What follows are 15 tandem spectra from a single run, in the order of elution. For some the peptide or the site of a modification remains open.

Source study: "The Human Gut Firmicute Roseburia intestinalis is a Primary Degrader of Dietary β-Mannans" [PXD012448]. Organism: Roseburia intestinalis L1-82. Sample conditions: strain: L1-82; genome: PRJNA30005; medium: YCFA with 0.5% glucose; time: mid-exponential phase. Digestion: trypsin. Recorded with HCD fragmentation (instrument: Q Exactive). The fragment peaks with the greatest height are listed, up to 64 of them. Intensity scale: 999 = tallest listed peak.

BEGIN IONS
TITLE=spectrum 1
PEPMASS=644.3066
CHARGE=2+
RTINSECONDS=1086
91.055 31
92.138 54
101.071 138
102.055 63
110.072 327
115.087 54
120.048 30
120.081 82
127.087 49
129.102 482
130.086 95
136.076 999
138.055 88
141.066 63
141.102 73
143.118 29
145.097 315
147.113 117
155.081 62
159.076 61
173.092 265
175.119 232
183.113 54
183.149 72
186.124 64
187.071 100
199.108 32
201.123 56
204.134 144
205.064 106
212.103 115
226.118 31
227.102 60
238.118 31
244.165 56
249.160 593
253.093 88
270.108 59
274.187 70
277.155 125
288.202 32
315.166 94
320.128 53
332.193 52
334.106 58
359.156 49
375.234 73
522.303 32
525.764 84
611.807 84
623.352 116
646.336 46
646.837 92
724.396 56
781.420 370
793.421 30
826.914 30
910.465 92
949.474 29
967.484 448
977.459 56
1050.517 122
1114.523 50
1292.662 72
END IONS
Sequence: TAM[+15.9949]GEGTTFTVR via the M+1 peak, 99%
Mods: oxidation on M3
Chemical formula: C53H87N15O20S
Interpreted peaks: 102.055 [imm(E)], 120.081 [imm(F)], 145.097 [a2+], 155.081 [b2-H2O+], 173.092 [b2+], 175.119 [y1+], 274.187 [y2+], 320.128 [b3+], 334.106 [int. M[+15.9949]GE], 375.234 [y3+], 522.303 [y4+], 611.807 [p-CH4SO++], 623.352 [y5+], 724.396 [y6+], 781.420 [y7+], 910.465 [y8+], 949.474 [y9-H2O+], 967.484 [y9+], 1050.517 [y10-CH4SO+], 1114.523 [y10+]

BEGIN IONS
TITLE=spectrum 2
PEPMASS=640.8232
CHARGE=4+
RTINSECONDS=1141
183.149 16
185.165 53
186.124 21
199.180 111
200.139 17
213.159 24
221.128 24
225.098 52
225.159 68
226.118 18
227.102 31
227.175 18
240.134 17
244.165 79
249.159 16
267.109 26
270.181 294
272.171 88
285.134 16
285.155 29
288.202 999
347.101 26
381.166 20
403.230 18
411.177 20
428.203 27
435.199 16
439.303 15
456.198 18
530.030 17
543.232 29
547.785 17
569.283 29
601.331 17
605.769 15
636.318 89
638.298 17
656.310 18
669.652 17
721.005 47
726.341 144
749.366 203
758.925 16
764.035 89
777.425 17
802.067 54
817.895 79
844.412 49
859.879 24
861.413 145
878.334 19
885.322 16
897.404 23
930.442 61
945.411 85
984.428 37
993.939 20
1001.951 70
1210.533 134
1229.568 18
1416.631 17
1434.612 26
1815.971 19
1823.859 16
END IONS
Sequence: GVLLGNFHSHPESPSRPSQEDIR via the M+1 peak, 65%; else GVLLGN[+0.9840]FHSHPESPSRPSQEDIR, 25%
The 1 Da shift has two readings: isotope or deamidation.
Interpreted peaks for the leading candidate: 185.165 [int. VL-CO], 199.180 [int. LL-CO], 213.159 [int. VL], 225.098 [int. HS], 227.102 [int. PE], 227.175 [int. LL], 270.181 [b3+], 285.134 [int. FH], 285.155 [int. LGN], 288.202 [y2+], 403.230 [y3+], 456.198 [int. GNFH], 636.318 [y11++], 726.341 [y19+++], 749.366 [y13++], 764.035 [y20+++], 817.895 [y14++], 844.412 [y7+], 861.413 [y15++]

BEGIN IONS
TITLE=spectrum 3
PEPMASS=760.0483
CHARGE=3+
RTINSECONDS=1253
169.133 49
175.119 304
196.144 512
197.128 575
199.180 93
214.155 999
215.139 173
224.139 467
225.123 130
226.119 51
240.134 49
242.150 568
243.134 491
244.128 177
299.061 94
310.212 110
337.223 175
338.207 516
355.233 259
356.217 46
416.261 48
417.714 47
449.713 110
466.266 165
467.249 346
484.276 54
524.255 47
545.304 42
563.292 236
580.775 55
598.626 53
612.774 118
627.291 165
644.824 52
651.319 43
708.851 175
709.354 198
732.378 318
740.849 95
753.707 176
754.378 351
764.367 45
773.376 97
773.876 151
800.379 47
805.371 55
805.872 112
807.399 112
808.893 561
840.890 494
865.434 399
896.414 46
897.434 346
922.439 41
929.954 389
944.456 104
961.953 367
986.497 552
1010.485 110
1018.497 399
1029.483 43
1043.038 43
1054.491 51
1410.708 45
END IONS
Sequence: QLLEIAEQKNPDRDYAAM[+15.9949]R via the M+1 peak, 99%
Mods: oxidation on M18
Chemical formula: C96H157N29O33S
Interpreted peaks: 175.119 [y1+], 214.155 [a2+], 215.139 [int. LE-CO], 224.139 [b2-H2O+], 225.123 [b2-NH3+], 242.150 [b2+], 243.134 [int. LE], 337.223 [b3-H2O+], 338.207 [b3-NH3+], 355.233 [b3+], 356.217 [int. LLE], 417.714 [y7-CH4SO++], 449.713 [y7++], 466.266 [b4-H2O+], 467.249 [b4-NH3+], 484.276 [b4+], 563.292 [y5-CH4SO+], 580.775 [y10-CH4SO++], 612.774 [y10++], 627.291 [y5+], 708.851 [y12-CH4SO++], 709.354 [y12-CH4SO++ M+1], 740.849 [y12++], 753.707 [p-H2O+++], 773.376 [y13-CH4SO++], 773.876 [y13-CH4SO++ M+1], 805.371 [y13++], 805.872 [y13++ M+1], 808.893 [y14-CH4SO++], 840.890 [y14++], 865.434 [y15-CH4SO++], 897.434 [y15++], 929.954 [y16-CH4SO++], 961.953 [y16++], 986.497 [y17-CH4SO++], 1018.497 [y17++]

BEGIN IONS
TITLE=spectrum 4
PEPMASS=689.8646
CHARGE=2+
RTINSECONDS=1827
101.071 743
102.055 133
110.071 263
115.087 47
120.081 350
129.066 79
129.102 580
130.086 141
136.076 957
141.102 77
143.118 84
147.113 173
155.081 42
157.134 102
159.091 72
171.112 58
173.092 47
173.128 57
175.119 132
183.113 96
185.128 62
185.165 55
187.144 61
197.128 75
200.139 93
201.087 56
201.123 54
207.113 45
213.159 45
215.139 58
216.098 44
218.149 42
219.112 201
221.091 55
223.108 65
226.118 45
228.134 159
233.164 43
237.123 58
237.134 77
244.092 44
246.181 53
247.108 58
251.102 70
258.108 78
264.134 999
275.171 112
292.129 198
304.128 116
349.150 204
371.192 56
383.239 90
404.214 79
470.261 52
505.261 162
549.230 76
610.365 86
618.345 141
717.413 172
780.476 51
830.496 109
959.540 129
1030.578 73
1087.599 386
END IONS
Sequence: [+57.0215]-AYGAEIVLTEGAK, 80%
Interpreted peaks: 101.071 [a1+], 102.055 [imm(E)], 129.066 [b1+], 129.102 [y1-H2O+], 130.086 [y1-NH3+], 136.076 [imm(Y)], 147.113 [y1+], 173.092 [int. AE-CO], 185.165 [int. IV-CO], 187.144 [int. LT-CO], 197.128 [int. LT-H2O], 200.139 [y2-H2O+], 201.087 [int. AE], 201.123 [y2-NH3+], 213.159 [int. IV], 215.139 [int. LT], 218.149 [y2+], 221.091 [int. YG], 258.108 [int. GAE], 264.134 [a2+], 275.171 [y3+], 292.129 [b2+], 349.150 [b3+], 371.192 [int. GAEI], 404.214 [y4+], 505.261 [y5+], 549.230 [b5+], 618.345 [y6+], 717.413 [y7+], 830.496 [y8+], 959.540 [y9+], 1030.578 [y10+], 1087.599 [y11+]

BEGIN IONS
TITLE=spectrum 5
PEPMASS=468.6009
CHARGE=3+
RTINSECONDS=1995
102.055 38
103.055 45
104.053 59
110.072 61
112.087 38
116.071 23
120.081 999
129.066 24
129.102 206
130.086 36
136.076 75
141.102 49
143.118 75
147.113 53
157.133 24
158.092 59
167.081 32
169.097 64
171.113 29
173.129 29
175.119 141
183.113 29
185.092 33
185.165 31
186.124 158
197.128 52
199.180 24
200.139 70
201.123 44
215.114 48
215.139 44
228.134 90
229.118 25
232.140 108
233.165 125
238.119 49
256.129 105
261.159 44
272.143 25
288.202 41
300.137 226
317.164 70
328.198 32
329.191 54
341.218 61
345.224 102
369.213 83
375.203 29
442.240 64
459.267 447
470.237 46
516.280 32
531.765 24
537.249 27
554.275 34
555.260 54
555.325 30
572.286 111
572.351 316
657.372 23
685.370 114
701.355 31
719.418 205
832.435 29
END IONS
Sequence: [+57.0215]-MKPSAIFLNLGR, 45%; else MK[+57.0215]PSAIFLNLGR, 25%
Too few site-determining ions to place the modification firmly.
Interpreted peaks for the leading candidate: 104.053 [imm(M)], 112.087 [imm(R-NH3)], 120.081 [imm(F)], 143.118 [int. LG-CO], 158.092 [y1-NH3+], 167.081 [int. PS-H2O], 171.113 [int. LG], 175.119 [y1+], 185.092 [int. PS], 200.139 [int. LN-CO], 215.114 [y2-NH3+], 228.134 [int. LN], 232.140 [y2+], 233.165 [int. IF-CO], 238.119 [int. PSA-H2O], 256.129 [int. PSA], 261.159 [int. IF], 300.137 [b2-NH3+], 317.164 [b2+], 328.198 [y3-NH3+], 341.218 [int. LNL], 345.224 [y3+], 369.213 [int. PSAI], 375.203 [int. FLN], 442.240 [y4-NH3+], 459.267 [y4+], 516.280 [int. PSAIF], 554.275 [b5-H2O+], 555.260 [b5-NH3+], 555.325 [y5-NH3+], 572.286 [b5+], 572.351 [y5+], 657.372 [a6+], 685.370 [b6+], 719.418 [y6+], 832.435 [b7+]

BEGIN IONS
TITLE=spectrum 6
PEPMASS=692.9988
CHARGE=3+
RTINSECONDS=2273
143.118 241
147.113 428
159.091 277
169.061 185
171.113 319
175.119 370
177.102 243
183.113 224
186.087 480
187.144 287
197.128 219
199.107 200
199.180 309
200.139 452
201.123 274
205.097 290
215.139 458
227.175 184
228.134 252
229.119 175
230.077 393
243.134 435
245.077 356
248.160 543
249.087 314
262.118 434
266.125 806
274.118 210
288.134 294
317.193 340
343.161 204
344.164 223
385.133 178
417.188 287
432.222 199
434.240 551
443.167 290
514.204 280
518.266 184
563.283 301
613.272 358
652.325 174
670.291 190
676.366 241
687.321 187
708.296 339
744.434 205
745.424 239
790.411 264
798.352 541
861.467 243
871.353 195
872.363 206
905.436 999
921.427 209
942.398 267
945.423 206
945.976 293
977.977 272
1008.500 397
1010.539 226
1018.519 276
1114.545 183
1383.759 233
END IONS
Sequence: IADPM[+15.9949]FVGATIAYGC[+57.0215]ESGAK via the M+3 peak, 75%
Interpreted peaks: 147.113 [y1+], 200.139 [y2-H2O+], 201.123 [y2-NH3+], 708.296 [y7+], 871.353 [y8+], 872.363 [y8+ M+1], 942.398 [y9+], 945.423 [y18++]

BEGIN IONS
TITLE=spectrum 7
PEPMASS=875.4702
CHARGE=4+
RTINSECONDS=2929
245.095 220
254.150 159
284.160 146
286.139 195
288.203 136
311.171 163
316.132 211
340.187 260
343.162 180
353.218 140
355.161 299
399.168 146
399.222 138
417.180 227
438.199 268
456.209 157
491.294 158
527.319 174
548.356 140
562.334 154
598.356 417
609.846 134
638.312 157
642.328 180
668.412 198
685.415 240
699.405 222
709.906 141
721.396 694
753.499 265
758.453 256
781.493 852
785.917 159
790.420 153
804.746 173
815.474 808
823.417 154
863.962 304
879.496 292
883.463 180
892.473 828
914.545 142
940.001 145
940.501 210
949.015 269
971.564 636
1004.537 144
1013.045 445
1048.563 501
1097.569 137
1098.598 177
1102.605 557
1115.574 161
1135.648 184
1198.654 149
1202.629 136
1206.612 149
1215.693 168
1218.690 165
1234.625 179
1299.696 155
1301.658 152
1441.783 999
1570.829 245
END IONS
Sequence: AKELGVTPM[+15.9949]ATWVAGALGGVEPEIMGVGPVASTRK via the M+3 peak, 99%
Mods: oxidation on M9
Chemical formula: C154H255N41O47S2
Interpreted peaks: 245.095 [int. PM[+15.9949]], 254.150 [int. VGP], 286.139 [int. GVE], 311.171 [b3-H2O+], 316.132 [int. PM[+15.9949]A], 340.187 [int. PEI], 343.162 [int. GGVE], 353.218 [int. VGPV], 399.222 [int. ELGV], 417.180 [int. TPM[+15.9949]A], 491.294 [y4+], 562.334 [y5+], 598.356 [b6+], 642.328 [b12-H2O++], 699.405 [b7+], 721.396 [y14++], 758.453 [y7+], 785.917 [y15++], 815.474 [y8+], 863.962 [y17++], 879.496 [b9-CH4SO+], 883.463 [y18-H2O++], 892.473 [y18++], 914.545 [y9+], 940.001 [y19-H2O++], 940.501 [y19-NH3++], 949.015 [y19++], 971.564 [y10+], 1004.537 [y21-NH3++], 1013.045 [y21++], 1048.563 [y22++], 1097.569 [b11-H2O+], 1102.605 [y11+], 1115.574 [b11+], 1198.654 [y12-NH3+], 1215.693 [y12+], 1301.658 [b12+], 1441.783 [y14+], 1570.829 [y15+]

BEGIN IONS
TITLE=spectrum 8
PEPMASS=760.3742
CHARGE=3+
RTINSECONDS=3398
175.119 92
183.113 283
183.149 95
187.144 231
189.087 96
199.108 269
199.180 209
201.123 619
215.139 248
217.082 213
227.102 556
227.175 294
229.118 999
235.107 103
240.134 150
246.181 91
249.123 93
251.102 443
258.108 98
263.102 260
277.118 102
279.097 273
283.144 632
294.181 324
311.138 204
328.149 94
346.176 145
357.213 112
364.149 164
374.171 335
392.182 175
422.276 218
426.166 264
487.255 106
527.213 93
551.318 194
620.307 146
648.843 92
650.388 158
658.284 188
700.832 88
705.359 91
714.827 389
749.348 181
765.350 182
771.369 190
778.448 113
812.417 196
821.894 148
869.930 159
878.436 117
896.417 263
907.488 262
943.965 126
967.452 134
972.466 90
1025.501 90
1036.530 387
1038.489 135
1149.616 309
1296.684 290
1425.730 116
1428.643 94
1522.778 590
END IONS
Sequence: IDYFDTPEFLEEQVEKFK via the M+2 peak, 99%
Mods: none
Chemical formula: C107H153N21O34
Interpreted peaks: 201.123 [a2+], 229.118 [b2+], 294.181 [y2+], 328.149 [int. TPE], 357.213 [int. VEK], 364.149 [int. FDT], 374.171 [b3-H2O+], 392.182 [b3+], 422.276 [y3+], 426.166 [int. DYF], 487.255 [int. PEFL], 527.213 [int. YFDT], 551.318 [y4+], 648.843 [y10++], 650.388 [y5+], 778.448 [y6+], 812.417 [y13++], 869.930 [y14++], 907.488 [y7+], 1036.530 [y8+], 1149.616 [y9+], 1296.684 [y10+], 1425.730 [y11+], 1522.778 [y12+]

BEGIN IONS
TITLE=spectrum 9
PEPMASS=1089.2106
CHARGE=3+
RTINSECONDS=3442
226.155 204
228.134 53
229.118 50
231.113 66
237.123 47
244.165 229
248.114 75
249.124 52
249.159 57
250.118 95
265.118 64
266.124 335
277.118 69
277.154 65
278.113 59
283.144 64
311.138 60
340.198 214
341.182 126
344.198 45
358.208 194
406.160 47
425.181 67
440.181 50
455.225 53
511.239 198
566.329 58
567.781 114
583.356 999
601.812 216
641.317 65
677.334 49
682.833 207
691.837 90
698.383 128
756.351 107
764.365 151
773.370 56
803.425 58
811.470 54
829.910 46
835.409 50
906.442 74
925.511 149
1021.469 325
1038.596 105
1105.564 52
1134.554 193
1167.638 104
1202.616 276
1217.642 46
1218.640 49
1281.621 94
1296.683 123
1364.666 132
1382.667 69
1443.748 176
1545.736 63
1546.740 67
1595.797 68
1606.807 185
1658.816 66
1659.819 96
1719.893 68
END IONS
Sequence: AGHPGGSLSAADIFTYLYFEELNIDPKNPK via the M+1 peak, 99%
Mods: none
Chemical formula: C150H222N36O46
Interpreted peaks: 226.155 [y2-H2O+], 228.134 [int. LN], 229.118 [int. DI], 231.113 [int. FT-H2O], 237.123 [int. TY-CO], 244.165 [y2+], 248.114 [b3-H2O+], 249.124 [int. FT], 249.159 [int. YL-CO], 265.118 [int. TY], 266.124 [b3+], 277.118 [int. FE], 277.154 [int. YL], 283.144 [int. YF-CO], 311.138 [int. YF], 340.198 [y3-H2O+], 341.182 [y3-NH3+], 358.208 [y3+], 406.160 [int. FEE], 440.181 [int. YFE], 455.225 [int. DPKN], 511.239 [b12++], 566.329 [y5-NH3+], 567.781 [b13++], 583.356 [y5+], 641.317 [b14++], 677.334 [b8+], 682.833 [b15-H2O++], 691.837 [b15++], 698.383 [y6+], 764.365 [b9+], 773.370 [b16++], 811.470 [y7+], 829.910 [b17++], 835.409 [b10+], 906.442 [b11+], 925.511 [y8+], 1021.469 [b12+], 1038.596 [y9+], 1134.554 [b13+], 1167.638 [y10+], 1281.621 [b14+], 1296.683 [y11+], 1364.666 [b15-H2O+], 1382.667 [b15+], 1443.748 [y12+], 1545.736 [b16+], 1546.740 [b16+ M+1], 1606.807 [y13+], 1658.816 [b17+], 1659.819 [b17+ M+1], 1719.893 [y14+]

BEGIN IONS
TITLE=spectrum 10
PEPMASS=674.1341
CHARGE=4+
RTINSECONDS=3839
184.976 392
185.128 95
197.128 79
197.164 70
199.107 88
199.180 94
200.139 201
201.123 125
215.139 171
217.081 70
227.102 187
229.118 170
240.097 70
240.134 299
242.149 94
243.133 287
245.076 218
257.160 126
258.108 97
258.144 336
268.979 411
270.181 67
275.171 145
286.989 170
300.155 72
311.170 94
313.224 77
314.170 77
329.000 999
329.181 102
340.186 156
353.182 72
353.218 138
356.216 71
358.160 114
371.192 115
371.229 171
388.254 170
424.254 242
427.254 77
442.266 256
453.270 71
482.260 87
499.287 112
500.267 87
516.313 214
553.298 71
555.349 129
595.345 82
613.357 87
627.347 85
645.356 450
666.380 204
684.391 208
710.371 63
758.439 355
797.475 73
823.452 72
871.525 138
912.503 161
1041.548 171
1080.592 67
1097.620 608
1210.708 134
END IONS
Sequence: EKIEIALDELEAKLPELLEQIQK via the M+1 peak, 99%
Mods: none
Chemical formula: C121H206N28O40
Interpreted peaks: 185.128 [int. IA], 199.107 [int. PE-CO], 200.139 [int. AK], 201.123 [int. LD-CO], 215.139 [int. IE-CO], 217.081 [int. DE-CO], 227.102 [int. PE], 229.118 [int. LD], 240.097 [int. EQ-H2O], 240.134 [b2-H2O+], 242.149 [int. QI], 243.133 [int. IE], 245.076 [int. DE], 257.160 [y2-H2O+], 258.108 [int. EQ], 258.144 [b2+], 275.171 [y2+], 300.155 [int. ALD], 311.170 [int. EAK-H2O], 313.224 [int. AKL], 314.170 [int. EIA], 329.181 [int. EAK], 340.186 [int. LPE], 353.182 [int. LEQ-H2O], 353.218 [b3-H2O+], 356.216 [int. IEI], 358.160 [int. LDE], 371.192 [int. LEQ], 371.229 [b3+], 388.254 [y3+], 427.254 [int. IEIA], 442.266 [int. LEAK], 453.270 [int. LPEL], 482.260 [b4-H2O+], 499.287 [y4-NH3+], 500.267 [b4+], 516.313 [y4+], 595.345 [b5-H2O+], 613.357 [b5+], 627.347 [y5-H2O+], 645.356 [y5+], 666.380 [b6-H2O+], 684.391 [b6+], 710.371 [int. PELLEQ], 758.439 [y6+], 797.475 [b7+], 871.525 [y7+], 912.503 [b8+], 1041.548 [b9+], 1080.592 [y9-NH3+], 1097.620 [y9+], 1210.708 [y10+]

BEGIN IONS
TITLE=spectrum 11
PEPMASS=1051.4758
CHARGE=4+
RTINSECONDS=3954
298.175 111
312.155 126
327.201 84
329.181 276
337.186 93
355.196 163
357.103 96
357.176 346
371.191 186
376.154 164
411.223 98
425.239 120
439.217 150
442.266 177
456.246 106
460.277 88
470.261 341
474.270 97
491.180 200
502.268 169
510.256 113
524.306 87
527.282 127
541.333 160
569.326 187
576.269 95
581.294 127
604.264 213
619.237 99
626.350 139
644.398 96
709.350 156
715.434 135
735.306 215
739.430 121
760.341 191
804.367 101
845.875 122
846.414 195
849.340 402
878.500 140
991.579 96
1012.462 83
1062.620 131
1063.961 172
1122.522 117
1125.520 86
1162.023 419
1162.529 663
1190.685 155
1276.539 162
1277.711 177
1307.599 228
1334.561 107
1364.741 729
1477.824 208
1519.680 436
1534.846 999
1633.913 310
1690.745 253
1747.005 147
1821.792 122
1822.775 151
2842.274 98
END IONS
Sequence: M[+15.9949]VEDLMNPISLMDGDSLPVSAFMGNPDGQFEHGAAAYEK via the M+3 peak, 90%
Mods: oxidation on M1
Chemical formula: C181H275N45O62S4
Interpreted peaks: 298.175 [int. PIS], 312.155 [b3-CH4SO+], 355.196 [int. PVSA], 376.154 [b3+], 439.217 [y3+], 491.180 [b4+], 502.268 [int. PVSAF], 510.256 [y4+], 576.269 [a5+], 581.294 [y5+], 604.264 [b5+], 709.350 [y7+], 735.306 [b6+], 760.341 [y14++], 845.875 [y16++], 846.414 [y8+], 849.340 [b7+], 1063.961 [y20++], 1122.522 [y10+], 1162.023 [y22++], 1162.529 [y22++ M+1], 1307.599 [y12+], 1519.680 [y14+], 1690.745 [y16+], 1821.792 [y17+]

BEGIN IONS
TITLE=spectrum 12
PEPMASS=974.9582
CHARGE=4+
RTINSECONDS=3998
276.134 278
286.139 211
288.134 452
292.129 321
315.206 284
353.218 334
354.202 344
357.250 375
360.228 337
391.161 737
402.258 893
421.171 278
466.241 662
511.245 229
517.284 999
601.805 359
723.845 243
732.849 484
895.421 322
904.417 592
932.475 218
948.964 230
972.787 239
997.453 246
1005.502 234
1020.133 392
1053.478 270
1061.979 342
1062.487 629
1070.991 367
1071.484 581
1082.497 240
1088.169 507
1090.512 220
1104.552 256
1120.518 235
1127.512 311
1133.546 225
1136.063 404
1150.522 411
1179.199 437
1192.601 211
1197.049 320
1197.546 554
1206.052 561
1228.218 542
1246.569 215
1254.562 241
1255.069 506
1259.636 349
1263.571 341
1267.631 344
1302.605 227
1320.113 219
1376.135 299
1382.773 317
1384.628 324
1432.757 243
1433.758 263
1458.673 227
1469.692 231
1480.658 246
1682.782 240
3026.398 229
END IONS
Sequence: VLFSADGFGSFGALN[+0.9840]GNVFADEVDFDRDWLDDARR via the M+2 peak, 90%
Mods: deamidation on N15
Chemical formula: C174H248N46O57
Interpreted peaks: 276.134 [int. FGA], 286.139 [int. LN[+0.9840]G], 292.129 [int. FGS], 360.228 [b3+], 391.161 [int. ADGF], 402.258 [y3+], 421.171 [int. FSAD], 466.241 [y7++], 517.284 [y4+], 601.805 [y9++], 723.845 [y11-H2O++], 732.849 [y11++], 895.421 [y14-H2O++], 904.417 [y14++], 997.453 [y16++], 1020.133 [y27+++], 1061.979 [y17-H2O++], 1062.487 [y17-NH3++], 1070.991 [y17++], 1071.484 [y17++ M+1], 1088.169 [y29+++], 1120.518 [y18++], 1179.199 [y32+++], 1197.049 [y20-H2O++], 1197.546 [y20-NH3++], 1206.052 [y20++], 1228.218 [y33+++], 1254.562 [y21-H2O++], 1255.069 [y21-H2O++ M+1], 1263.571 [y21++], 1320.113 [y22++]

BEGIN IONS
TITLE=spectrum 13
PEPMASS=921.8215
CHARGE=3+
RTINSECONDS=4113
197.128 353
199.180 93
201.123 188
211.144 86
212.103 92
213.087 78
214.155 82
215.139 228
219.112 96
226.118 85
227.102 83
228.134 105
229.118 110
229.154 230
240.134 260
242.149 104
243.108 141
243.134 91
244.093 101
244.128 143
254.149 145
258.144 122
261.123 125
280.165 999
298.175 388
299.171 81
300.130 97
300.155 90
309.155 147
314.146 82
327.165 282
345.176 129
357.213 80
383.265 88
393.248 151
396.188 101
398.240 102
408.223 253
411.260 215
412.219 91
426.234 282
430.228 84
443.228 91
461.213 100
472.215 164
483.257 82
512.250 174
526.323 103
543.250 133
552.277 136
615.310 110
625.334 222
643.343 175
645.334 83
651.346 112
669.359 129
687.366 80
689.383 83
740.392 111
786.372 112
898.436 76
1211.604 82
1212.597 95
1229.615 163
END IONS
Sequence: GTVSVSGVATANNALAGGGAFAISYPVTLP via the M+1 peak, 60%
Interpreted peaks: 211.144 [y2-H2O+], 226.118 [int. VSG-H2O], 228.134 [int. GVA], 229.154 [y2+], 240.134 [b3-H2O+], 242.149 [int. LAG], 243.108 [int. AGGG], 244.128 [int. VSG], 258.144 [b3+], 280.165 [int. PVT-H2O], 298.175 [int. PVT], 299.171 [int. NAL], 300.130 [int. ANN], 327.165 [b4-H2O+], 345.176 [b4+], 411.260 [y4-H2O+], 426.234 [b5-H2O+], 526.323 [y5+], 669.359 [b8-H2O+], 687.366 [b8+], 689.383 [y6+], 740.392 [b9-H2O+], 1211.604 [b14-H2O+], 1212.597 [b14-H2O+ M+1], 1229.615 [b14+]

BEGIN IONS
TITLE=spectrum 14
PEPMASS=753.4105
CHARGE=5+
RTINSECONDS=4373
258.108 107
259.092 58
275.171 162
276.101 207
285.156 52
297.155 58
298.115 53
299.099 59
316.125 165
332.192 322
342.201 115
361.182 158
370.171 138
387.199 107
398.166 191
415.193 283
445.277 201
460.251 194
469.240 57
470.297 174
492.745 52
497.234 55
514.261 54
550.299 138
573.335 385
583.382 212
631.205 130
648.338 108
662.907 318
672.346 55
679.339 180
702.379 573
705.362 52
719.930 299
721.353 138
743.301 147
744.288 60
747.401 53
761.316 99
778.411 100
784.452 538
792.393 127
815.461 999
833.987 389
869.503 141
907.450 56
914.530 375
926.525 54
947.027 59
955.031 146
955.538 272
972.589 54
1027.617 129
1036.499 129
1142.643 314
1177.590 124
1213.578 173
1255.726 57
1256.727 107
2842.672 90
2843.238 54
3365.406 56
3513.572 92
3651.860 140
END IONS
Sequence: GGSNVVGYLMQKEIDFLGNAVENPVRPFVAILGGAK via the M+3 peak, 90%
Mods: none
Chemical formula: C170H271N45O49S
Interpreted peaks: 275.171 [y3+], 285.156 [int. LGN], 298.115 [b4-H2O+], 299.099 [b4-NH3+], 316.125 [b4+], 332.192 [y4+], 387.199 [a5+], 398.166 [b5-NH3+], 415.193 [b5+], 445.277 [y5+], 497.234 [b6-NH3+], 514.261 [b6+], 662.907 [y13++], 719.930 [y14++], 784.452 [y15++], 833.987 [y16++], 869.503 [y17++], 926.525 [y18++], 955.031 [y19++], 955.538 [y19++ M+1], 972.589 [y10+]

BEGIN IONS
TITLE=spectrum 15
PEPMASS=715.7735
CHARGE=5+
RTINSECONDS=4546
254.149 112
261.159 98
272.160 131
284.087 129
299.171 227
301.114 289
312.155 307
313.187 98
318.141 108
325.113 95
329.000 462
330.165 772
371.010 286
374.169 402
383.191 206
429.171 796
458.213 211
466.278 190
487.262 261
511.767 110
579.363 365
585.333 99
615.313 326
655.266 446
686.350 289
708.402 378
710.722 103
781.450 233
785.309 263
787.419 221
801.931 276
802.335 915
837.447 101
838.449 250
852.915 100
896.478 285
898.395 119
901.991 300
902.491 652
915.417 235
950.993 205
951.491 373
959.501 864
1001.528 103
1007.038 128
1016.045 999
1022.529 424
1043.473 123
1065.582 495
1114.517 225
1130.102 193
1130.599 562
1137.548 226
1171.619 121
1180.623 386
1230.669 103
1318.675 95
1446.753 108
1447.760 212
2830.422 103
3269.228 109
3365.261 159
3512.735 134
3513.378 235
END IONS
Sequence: NADQPEFLQAVTEVLDSLRPVIDANEELYRK via the M+2 peak, 99%
Mods: none
Chemical formula: C157H250N42O53
Interpreted peaks: 254.149 [int. AVT-H2O], 261.159 [int. FL], 272.160 [int. AVT], 284.087 [b3-NH3+], 299.171 [int. QAV], 301.114 [b3+], 312.155 [int. VTE-H2O], 313.187 [int. LQA], 330.165 [int. VTE], 374.169 [int. PEF], 429.171 [b4+], 466.278 [y3+], 511.767 [y8++], 579.363 [y4+], 615.313 [int. PEFLQ], 655.266 [b6+], 686.350 [int. PEFLQA], 708.402 [y5+], 710.722 [y18+++], 785.309 [b7-NH3+], 787.419 [y20+++], 801.931 [y13++], 802.335 [b7+], 837.447 [y6+], 838.449 [y6+ M+1], 898.395 [b8-NH3+], 901.991 [y15++], 902.491 [y15++ M+1], 915.417 [b8+], 950.993 [y16-NH3++], 951.491 [y7+], 959.501 [y16++], 1007.038 [y17-H2O++], 1016.045 [y17++], 1022.529 [y8+], 1043.473 [b9+], 1065.582 [y18++], 1114.517 [b10+], 1130.102 [y19++], 1130.599 [y19++ M+1], 1137.548 [y9+], 1171.619 [y20-H2O++], 1180.623 [y20++], 1446.753 [y12+], 1447.760 [y12+ M+1]